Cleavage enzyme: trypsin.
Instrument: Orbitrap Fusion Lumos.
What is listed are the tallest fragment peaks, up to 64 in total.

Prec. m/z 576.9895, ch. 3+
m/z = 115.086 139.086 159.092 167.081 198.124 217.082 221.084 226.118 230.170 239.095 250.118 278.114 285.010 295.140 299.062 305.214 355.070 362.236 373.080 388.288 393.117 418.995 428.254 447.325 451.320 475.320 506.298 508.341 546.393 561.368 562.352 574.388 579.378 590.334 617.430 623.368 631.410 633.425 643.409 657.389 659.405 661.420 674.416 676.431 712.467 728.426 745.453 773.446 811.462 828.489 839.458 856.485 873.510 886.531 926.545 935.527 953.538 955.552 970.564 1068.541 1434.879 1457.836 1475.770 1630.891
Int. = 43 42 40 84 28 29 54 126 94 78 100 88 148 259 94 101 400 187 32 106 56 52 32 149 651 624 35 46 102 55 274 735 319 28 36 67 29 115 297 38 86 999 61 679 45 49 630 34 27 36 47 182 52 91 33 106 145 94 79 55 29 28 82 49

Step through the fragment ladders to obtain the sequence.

The precursor at m/z 576.9895, charge 3+, has a neutral mass of 1727.947 Da.

Take water plus a proton (19.018) as the start and read the y series from the C-terminus:
y1 451.320: +432.302 = K(+304.21)
y2 579.378: +128.058 = Q
y3 676.431: +97.053 = P
y(n) 1068.541: +392.110 = a gap, left open
Last y -> MH+ (whole peptide): 660.41 = a gap, left open

Take a proton (1.007) as the start and read the b series from the N-terminus:
b1 362.236: +361.229 = G with the terminal +304.21
b2 475.320: +113.084 = L/I
b3 574.388: +99.068 = V
b4 661.420: +87.032 = S
b6 886.531: +225.111 = a gap (could be P + Q, in either order)

Given the precursor mass, the b ion at 886.531 and the y ion at 676.431 break bonds that are 167.00 apart: S(+79.97)

That gives (+304.21)-GLVS[225.111 Da]S(+79.97)PQK(+304.21); these steps do not settle the rest. Read L as L or I.

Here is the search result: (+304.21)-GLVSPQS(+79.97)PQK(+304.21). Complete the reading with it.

- PQ: calculated 225.111, observed 225.111
The peptide's calculated mass is 1727.947 Da.

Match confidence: high
Fragment annotation: 661.420 b4, 574.388 b3, 676.431 y3, 451.320 y1, 745.453 y4-H3PO4, 475.320 b2, 579.378 y2, 643.409 b4-H2O, 562.352 y2-NH3, 362.236 b1, 447.325 a2, 226.118 internal PQ, 633.425 a4, 546.393 a3, 305.214 tag ion, 955.552 b7-H3PO4, 886.531 b6, 659.405 y3-NH3, 970.564 y6-H3PO4, 393.117 internal PQS(+79.97), 1068.541 y6, 561.368 y2-H2O, 873.510 y5-H3PO4, 198.124 internal PQ-CO